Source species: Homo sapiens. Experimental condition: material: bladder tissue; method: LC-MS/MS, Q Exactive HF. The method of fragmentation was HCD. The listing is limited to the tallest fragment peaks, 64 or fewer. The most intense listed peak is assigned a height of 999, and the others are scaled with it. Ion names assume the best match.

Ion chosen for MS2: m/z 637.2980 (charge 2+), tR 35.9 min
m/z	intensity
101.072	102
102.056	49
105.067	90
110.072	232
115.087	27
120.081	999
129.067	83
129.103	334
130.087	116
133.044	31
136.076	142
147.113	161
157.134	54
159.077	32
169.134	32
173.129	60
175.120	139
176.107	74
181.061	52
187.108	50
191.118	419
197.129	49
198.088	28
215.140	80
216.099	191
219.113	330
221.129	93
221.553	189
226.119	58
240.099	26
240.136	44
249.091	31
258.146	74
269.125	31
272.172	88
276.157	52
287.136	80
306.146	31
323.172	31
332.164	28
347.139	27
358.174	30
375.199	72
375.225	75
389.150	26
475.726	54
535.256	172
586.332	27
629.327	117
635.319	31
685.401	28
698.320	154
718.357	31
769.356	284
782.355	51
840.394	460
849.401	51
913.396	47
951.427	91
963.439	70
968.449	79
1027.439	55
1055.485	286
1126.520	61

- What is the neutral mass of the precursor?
  The neutral mass is 1272.581 Da, from (m/z − 1.00728) × 2.

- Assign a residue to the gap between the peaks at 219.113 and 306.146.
  The gap is 87.033, which matches serine (S), residue mass 87.032.

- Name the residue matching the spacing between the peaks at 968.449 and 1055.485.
  The distance between the peaks is 87.036, which fits the residue mass of serine (S), 87.032.

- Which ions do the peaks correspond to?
  Imm-Q 101.072
Imm-E 102.056
Imm-F 120.081
y1-H2O 129.103
y1-NH3 130.087
Imm-C(cam) 133.044
Imm-Y 136.076
y1 147.113
int AS 159.077
a2 191.118
int SQ-H2O 198.088
int SQ 216.099
b2 219.113
y2-H2O 258.146
int ASQ-H2O 269.125
y2 276.157
int ASQ 287.136
b3 306.146
int ASQA 358.174
y3 375.225
int C(+57.02)VE 389.150
y8-H2O 2+ 475.726
y4 535.256
y5 698.320
y6 769.356
y7 840.394
y8-NH3 951.427
y8 968.449
y9 1055.485
y10 1126.520

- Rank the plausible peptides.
  FASQAAYC(+57.02)VEK (99%)

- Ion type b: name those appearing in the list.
  b2 and b3.